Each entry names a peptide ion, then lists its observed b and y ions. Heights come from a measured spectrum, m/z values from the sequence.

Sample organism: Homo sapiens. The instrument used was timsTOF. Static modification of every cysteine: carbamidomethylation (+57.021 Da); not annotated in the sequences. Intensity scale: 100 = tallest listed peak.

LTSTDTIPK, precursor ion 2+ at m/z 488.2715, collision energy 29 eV
244.166, 29 = y2
357.250, 21 = y3
518.246, 58 = b5
573.324, 15 = y5
619.293, 80 = b6
674.372, 22 = y6
761.404, 61 = y7
862.452, 100 = y8

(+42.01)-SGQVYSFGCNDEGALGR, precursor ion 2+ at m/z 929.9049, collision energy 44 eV
232.140, 53 = y2
345.224, 17 = y3
416.262, 51 = y4
473.283, 100 = y5
602.326, 30 = y6
717.353, 30 = y7
831.396, 30 = y8
868.384, 58 = b8
991.426, 16 = y9
1048.448, 46 = y10
1195.516, 28 = y11
1282.548, 33 = y12
1445.611, 38 = y13
1544.680, 13 = y14

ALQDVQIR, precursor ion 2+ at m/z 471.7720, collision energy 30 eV
288.203, 43 = y2
416.262, 34 = y3
515.330, 26 = y4
527.282, 26 = b5
630.357, 81 = y5
655.341, 35 = b6
758.416, 100 = y6
871.500, 9 = y7

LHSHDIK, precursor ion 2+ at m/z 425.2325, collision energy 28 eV
260.197, 17 = y2
375.224, 23 = y3
475.241, 49 = b4
512.283, 59 = y4
590.268, 100 = b5
599.315, 72 = y5
703.352, 29 = b6
736.374, 34 = y6

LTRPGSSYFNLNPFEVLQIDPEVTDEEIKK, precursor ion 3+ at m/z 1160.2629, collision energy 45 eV
545.785, 53 = y9 2+
772.396, 77 = y13 2+
862.452, 80 = y7
911.960, 94 = b16 2+
961.520, 64 = y8
968.502, 100 = b17 2+
1032.531, 77 = b18 2+
1065.054, 87 = y18 2+
1089.073, 93 = b19 2+
1187.615, 12 = y10
1236.637, 57 = b11
1302.642, 65 = y11
1350.680, 40 = b12
1543.785, 56 = y13

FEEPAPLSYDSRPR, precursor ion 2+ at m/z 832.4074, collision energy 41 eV
277.118, 80 = b2
515.305, 83 = y4
630.332, 87 = y5
671.304, 100 = b6
993.511, 75 = y8
1090.564, 79 = y9

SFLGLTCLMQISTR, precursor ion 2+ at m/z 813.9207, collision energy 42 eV
235.108, 54 = b2
348.192, 53 = b3
363.199, 62 = y3
405.213, 57 = b4
476.283, 28 = y4
518.297, 72 = b5
604.341, 54 = y5
619.345, 100 = b6
735.382, 46 = y6
848.466, 61 = y7
892.460, 72 = b8
1008.497, 35 = y8
1109.544, 76 = y9
1222.628, 63 = y10
1279.650, 49 = y11
1392.734, 20 = y12

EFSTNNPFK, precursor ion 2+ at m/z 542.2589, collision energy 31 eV
277.118, 17 = b2
391.234, 33 = y3
505.277, 19 = y4
619.320, 52 = y5
693.284, 18 = b6
720.367, 26 = y6
807.400, 100 = y7
954.468, 16 = y8